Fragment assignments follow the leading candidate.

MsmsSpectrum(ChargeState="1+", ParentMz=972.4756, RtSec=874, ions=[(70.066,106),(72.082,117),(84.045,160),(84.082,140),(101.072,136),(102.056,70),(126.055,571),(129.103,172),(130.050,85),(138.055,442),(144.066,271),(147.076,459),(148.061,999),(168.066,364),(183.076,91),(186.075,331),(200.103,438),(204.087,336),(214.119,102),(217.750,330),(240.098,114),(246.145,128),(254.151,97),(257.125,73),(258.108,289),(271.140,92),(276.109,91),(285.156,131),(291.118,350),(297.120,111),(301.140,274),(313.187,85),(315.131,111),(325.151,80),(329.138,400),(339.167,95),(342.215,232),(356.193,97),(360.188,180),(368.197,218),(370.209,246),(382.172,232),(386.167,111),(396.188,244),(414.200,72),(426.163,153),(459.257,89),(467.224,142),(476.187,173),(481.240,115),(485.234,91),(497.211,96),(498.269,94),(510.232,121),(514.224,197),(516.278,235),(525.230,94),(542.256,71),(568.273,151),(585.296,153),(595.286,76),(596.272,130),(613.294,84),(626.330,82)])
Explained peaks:
147.076 → y1
246.145 → y2
360.188 → y4
459.257 → y5
516.278 → y6
200.103 → b2
514.224 → b5
613.294 → b6
285.156 → y3-H2O
595.286 → b6-H2O
596.272 → b6-NH3
585.296 → a6
72.082 → V immonium
84.045 → E-H2O immonium
101.072 → Q immonium
102.056 → E immonium
Candidate: AQEQGVGGVQ
Assignment confidence: 99%
Alternatives: nothing close
PTMs: none
Elemental formula: C39H65N13O16
Monoisotopic mass: 971.4672 Da
Precursor error: +1.1 ppm
Matched intensity: 23%
Bond coverage: 6 of 9
Observed mass: 971.468 Da
Residues the ladder does not order: A1-Q2, E3-Q4

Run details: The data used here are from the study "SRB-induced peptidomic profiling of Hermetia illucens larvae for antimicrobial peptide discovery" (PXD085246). The sample analysed here came from Hermetia illucens. Sample conditions: material: whole larvae; time: fifth-instar larvae, 24 h after challenge; treatment: untreated control; extract: 8 M urea lysate, ultrafiltration filtrate (peptides). The workflow contained no protease digestion step. Fragmentation was carried out by HCD, with Q Exactive HF-X as the instrument.